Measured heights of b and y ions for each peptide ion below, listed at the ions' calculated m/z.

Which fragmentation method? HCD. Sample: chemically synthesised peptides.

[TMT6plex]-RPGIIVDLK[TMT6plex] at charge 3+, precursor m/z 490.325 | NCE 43
193.639 ... 11 (b1(2+)) | 242.166 ... 1 (b2(2+))
245.184 ... 1 (y2(2+)) | 270.676 ... 34 (b3(2+))
327.218 ... 33 (b4(2+)) | 376.276 ... 89 (y1)
383.760 ... 29 (b5(2+)) | 386.271 ... 27 (b1)
433.295 ... 9 (b6(2+)) | 483.324 ... 1 (b2)
489.360 ... 100 (y2) | 490.808 ... 74 (b7(2+))
540.346 ... 9 (b3) | 542.352 ... 2 (y8(2+))
547.350 ... 3 (b8(2+)) | 604.387 ... 57 (y3)
653.430 ... 16 (b4) | 703.455 ... 24 (y4)
766.514 ... 9 (b5) | 816.539 ... 5 (y5)
865.582 ... 2 (b6) | 929.623 ... 1 (y6)
980.609 ... 15 (b7) | 1083.698 ... 2 (y8)

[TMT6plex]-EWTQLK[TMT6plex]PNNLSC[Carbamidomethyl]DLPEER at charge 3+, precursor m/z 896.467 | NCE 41
175.119 ... 64 (y1) | 304.162 ... 56 (y2)
322.174 ... 1 (y5(2+)) | 359.213 ... 68 (b1)
433.204 ... 3 (y3) | 530.257 ... 33 (y4)
545.292 ... 26 (b2) | 622.874 ... 34 (b6(2+))
643.341 ... 100 (y5) | 646.340 ... 23 (b3)
728.422 ... 7 (b8(2+)) | 758.368 ... 5 (y6)
774.398 ... 42 (b4) | 785.443 ... 11 (b9(2+))
841.985 ... 3 (b10(2+)) | 885.501 ... 2 (b11(2+))
887.482 ... 22 (b5) | 900.959 ... 2 (y13(2+))
918.399 ... 4 (y7) | 957.501 ... 1 (y14(2+))
965.516 ... 1 (b12(2+)) | 1005.431 ... 10 (y8)
1023.030 ... 5 (b13(2+)) | 1118.515 ... 5 (y9)
1232.558 ... 3 (y10) | 1244.740 ... 3 (b6)
1346.600 ... 2 (y11) | 1443.653 ... 16 (y12)

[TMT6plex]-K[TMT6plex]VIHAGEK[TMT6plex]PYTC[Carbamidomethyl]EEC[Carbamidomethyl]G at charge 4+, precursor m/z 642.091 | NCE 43
236.070 ... 75 (y2) | 294.218 ... 31 (b1(2+))
312.885 ... 13 (b4(3+)) | 336.564 ... 4 (b5(3+))
343.752 ... 67 (b2(2+)) | 355.571 ... 8 (b6(3+))
398.585 ... 17 (b7(3+)) | 400.294 ... 100 (b3(2+))
468.823 ... 91 (b4(2+)) | 504.342 ... 28 (b5(2+))
517.671 ... 85 (b8(3+)) | 532.853 ... 19 (b6(2+))
550.022 ... 7 (b9(3+)) | 587.428 ... 26 (b1)
597.374 ... 36 (b7(2+)) | 604.376 ... 19 (b10(3+))
638.059 ... 10 (b11(3+)) | 686.497 ... 23 (b2)
691.403 ... 8 (b12(3+)) | 734.417 ... 6 (b13(3+))
776.003 ... 7 (b8(2+)) | 799.581 ... 19 (b3)
936.639 ... 7 (b4) | 1007.677 ... 3 (b5)
1036.600 ... 1 (b12(2+)) | 1193.741 ... 4 (b7)

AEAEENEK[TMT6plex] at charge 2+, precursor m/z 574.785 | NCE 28
201.087 ... 100 (b2) | 272.124 ... 32 (b3)
374.706 ... 8 (y4(2+)) | 376.276 ... 85 (y1)
401.167 ... 17 (b4) | 474.745 ... 9 (y6(2+))
505.318 ... 52 (y2) | 530.209 ... 5 (b5)
539.267 ... 4 (y7(2+)) | 619.361 ... 96 (y3)
748.404 ... 78 (y4) | 877.446 ... 33 (y5)
948.484 ... 37 (y6)

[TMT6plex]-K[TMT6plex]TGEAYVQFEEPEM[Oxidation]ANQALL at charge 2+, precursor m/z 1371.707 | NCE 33
245.186 ... 6 (y2) | 444.282 ... 5 (y4)
558.325 ... 4 (y5) | 587.428 ... 61 (b1)
688.476 ... 20 (b2) | 745.497 ... 9 (b3)
776.397 ... 2 (y7) | 806.443 ... 47 (b10(2+))
870.964 ... 100 (b11(2+)) | 874.540 ... 45 (b4)
919.490 ... 10 (b12(2+)) | 945.577 ... 48 (b5)
984.012 ... 31 (b13(2+)) | 1002.492 ... 24 (y9)
1057.529 ... 13 (b14(2+)) | 1093.048 ... 10 (b15(2+))
1108.640 ... 73 (b6) | 1150.069 ... 11 (b16(2+))
1207.709 ... 79 (b7) | 1214.099 ... 14 (b17(2+))
1249.617 ... 8 (b18(2+)) | 1306.159 ... 3 (b19(2+))
1335.767 ... 57 (b8) | 1482.836 ... 20 (b9)
1611.878 ... 23 (b10) | 1740.921 ... 38 (b11)